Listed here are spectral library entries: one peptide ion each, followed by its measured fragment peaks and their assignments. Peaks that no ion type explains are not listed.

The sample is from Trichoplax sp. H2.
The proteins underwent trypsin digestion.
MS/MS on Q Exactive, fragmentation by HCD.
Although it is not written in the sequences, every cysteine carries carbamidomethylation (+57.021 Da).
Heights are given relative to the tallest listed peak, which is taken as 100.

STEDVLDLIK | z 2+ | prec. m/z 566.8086
84.045	12	imm E-H2O
84.081	15	imm K-NH3
86.097	100	imm L/I
102.055	22	imm E
129.102	19	y(1)-H2O
130.086	13	y(1)-NH3
147.113	23	y(1)
161.092	39	a(2)
171.076	19	b(2)-H2O
189.086	25	b(2)
260.195	7	y(2)
300.118	4	b(3)-H2O
342.200	7	int. LDL
373.279	8	y(3)
488.307	11	y(4)
601.391	15	y(5)
700.454	8	y(6)
815.483	18	y(7)
926.514	3	y(8)-H2O
944.521	9	y(8)
Assignment confidence: almost certain, 99%

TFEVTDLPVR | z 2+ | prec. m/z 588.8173
84.045	4	imm E-H2O
86.097	36	imm L/I
102.055	2	imm E
120.081	14	imm F
173.128	4	int. VT-CO
175.119	8	y(1)
183.113	4	int. VT-H2O
197.128	1	int. PV
201.123	14	int. VT
221.128	100	a(2)
229.118	4	int. EV
231.112	1	b(2)-H2O
249.123	33	b(2)
277.117	6	int. FE
354.213	6	y(3)-NH3
360.154	1	b(3)-H2O
371.240	12	y(3)
378.165	15	b(3)
445.190	1	int. EVTD
484.324	26	y(4)
599.351	9	y(5)
700.398	25	y(6)
799.465	22	y(7)
910.494	2	y(8)-H2O
928.505	24	y(8)
Assignment confidence: almost certain, 99%

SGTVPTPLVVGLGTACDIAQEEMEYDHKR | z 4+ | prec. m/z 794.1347
228.096	100	b(3)-H2O
246.107	60	b(3)
278.148	9	y(4)++
303.212	13	y(2)
310.210	47	int. PLV
317.181	14	a(4)
327.164	61	b(4)-H2O
345.175	20	b(4)
389.147	9	int. CDI
440.271	42	y(3)
508.309	26	int. PTPLV
555.299	11	y(4)
579.382	12	int. PLVVGL
607.377	16	int. PTPLVV
735.400	13	b(8)-H2O
753.411	8	b(8)
832.359	15	y(13)++
832.865	16	y(13)++ M+1
834.475	22	b(9)-H2O
847.396	9	y(6)
852.484	8	b(9)
912.385	28	y(14)++
947.898	12	y(15)++
948.399	16	y(15)++ M+1
990.552	12	b(11)-H2O
998.433	11	y(16)++
1008.588	8	b(11)
1017.934	16	y(17)-H2O++
1026.933	51	y(17)++
1083.480	13	y(18)++
1102.990	21	y(19)-H2O++
1103.483	31	y(19)-NH3++
1107.477	14	y(8)
1111.993	32	y(19)++
1152.518	20	y(20)-H2O++
1161.518	25	y(20)++
1202.556	8	y(21)-NH3++
1236.515	14	y(9)
1364.584	12	y(10)
1435.628	16	y(11)
1548.700	8	y(12)
Assignment confidence: almost certain, 99%

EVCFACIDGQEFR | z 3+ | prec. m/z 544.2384
84.045	6	imm E-H2O
86.097	100	imm L/I
88.039	3	imm D
101.071	3	imm Q
102.055	4	a(1)
112.087	2	imm R-NH3
120.081	45	imm F
133.043	11	imm C(cam)
158.092	1	y(1)-NH3
175.118	10	y(1)
186.087	3	int. GQ
201.123	7	a(2)
229.117	1	b(2)
322.187	4	y(2)
371.138	4	b(3)-H2O
379.141	2	int. CFA
389.149	2	b(3)
451.229	2	y(3)
518.207	2	b(4)-H2O
636.310	7	y(5)
751.335	5	y(6)
Assignment confidence: almost certain, 99%